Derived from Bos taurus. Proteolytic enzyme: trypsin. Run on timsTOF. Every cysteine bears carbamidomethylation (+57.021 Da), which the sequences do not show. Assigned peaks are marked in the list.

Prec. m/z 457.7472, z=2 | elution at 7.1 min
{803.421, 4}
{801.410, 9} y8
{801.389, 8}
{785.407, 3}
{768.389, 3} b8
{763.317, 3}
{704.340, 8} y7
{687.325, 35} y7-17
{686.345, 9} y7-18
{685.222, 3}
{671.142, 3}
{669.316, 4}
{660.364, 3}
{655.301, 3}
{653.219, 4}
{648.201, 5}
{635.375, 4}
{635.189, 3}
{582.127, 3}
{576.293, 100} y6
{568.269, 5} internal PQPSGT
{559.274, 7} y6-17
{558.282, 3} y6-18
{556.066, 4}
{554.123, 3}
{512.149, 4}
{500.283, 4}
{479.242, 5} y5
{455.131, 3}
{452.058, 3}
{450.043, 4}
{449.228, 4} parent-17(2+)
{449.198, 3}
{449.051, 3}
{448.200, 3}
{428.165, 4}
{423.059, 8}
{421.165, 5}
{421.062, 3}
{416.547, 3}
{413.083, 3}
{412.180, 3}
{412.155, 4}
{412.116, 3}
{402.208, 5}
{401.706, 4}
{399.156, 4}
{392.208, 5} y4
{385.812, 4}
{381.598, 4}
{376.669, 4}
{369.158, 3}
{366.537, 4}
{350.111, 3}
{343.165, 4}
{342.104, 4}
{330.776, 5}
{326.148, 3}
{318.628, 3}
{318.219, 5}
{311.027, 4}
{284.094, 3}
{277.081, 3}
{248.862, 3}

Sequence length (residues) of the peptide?
Number of residues: 9.

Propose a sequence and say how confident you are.
LPQPSGTSK - 0.99